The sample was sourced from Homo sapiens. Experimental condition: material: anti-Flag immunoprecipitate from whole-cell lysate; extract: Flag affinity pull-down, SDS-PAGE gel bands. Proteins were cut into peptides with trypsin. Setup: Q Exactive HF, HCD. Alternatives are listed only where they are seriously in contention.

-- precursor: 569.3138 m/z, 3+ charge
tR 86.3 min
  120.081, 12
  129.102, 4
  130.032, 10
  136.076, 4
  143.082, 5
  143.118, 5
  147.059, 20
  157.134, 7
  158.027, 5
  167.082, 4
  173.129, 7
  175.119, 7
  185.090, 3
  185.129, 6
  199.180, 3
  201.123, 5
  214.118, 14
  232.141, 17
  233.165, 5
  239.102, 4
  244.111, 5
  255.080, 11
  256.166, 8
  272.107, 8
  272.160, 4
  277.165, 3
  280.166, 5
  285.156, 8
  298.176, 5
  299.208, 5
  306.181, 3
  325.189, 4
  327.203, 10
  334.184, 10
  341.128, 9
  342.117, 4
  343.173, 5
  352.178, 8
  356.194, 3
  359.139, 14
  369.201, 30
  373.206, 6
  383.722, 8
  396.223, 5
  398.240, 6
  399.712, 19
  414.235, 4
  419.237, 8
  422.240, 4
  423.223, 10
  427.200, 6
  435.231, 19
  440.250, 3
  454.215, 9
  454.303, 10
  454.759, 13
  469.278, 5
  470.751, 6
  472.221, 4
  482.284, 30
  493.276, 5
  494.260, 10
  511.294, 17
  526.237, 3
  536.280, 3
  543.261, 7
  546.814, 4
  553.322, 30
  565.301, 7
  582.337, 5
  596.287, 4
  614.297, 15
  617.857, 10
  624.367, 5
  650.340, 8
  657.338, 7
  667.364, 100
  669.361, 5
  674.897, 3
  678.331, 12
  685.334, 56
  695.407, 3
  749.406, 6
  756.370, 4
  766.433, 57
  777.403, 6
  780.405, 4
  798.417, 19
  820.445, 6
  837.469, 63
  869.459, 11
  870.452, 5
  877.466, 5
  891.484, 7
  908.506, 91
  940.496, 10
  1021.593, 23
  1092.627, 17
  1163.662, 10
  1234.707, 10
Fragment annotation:
y1	175.119
y2	232.141
y3	369.201
y4	482.284
y5	553.322
y5++	277.165
y6	667.364
y6++	334.184
y7	766.433
y7++	383.722
y8	837.469
y8++	419.237
y9	908.506
y9++	454.759
y10	1021.593
y10++	511.294
y11	1092.627
y11++	546.814
y12	1163.662
y12++	582.337
y13	1234.707
y13++	617.857
b2	272.107
b3	359.139
b4	472.221
b5	543.261
b6	614.297
b7	685.334
b8	798.417
b9	869.459
b10	940.496
y3-NH3	352.178
y6-NH3	650.340
y7-NH3	749.406
y8-NH3	820.445
y9-NH3	891.484
b3-H2O	341.128
b4-H2O	454.215
b6-H2O	596.287
b8-H2O	780.405
a1	147.059
a2	244.111
a7	657.338
internal-AA	143.082
internal-IA-CO	157.134
internal-SI-CO	173.129
internal-IA	185.129
internal-SI	201.123
internal-VN	214.118
internal-IAA	256.166
internal-SIA	272.160
internal-PSI-H2O	280.166
internal-AVN	285.156
internal-PSI	298.176
internal-IAAA	327.203
internal-AAVN	356.194
internal-VNAL	398.240
internal-PSIAA	440.250
Rank 1: C(pam)PSIAAAIAAVNALHGR
Certainty: leaning, 65%
Alternative assignments: PC(pam)SIAAAIAAVNALHGR [doubtful, 5%]
These differ by one swap of neighbours.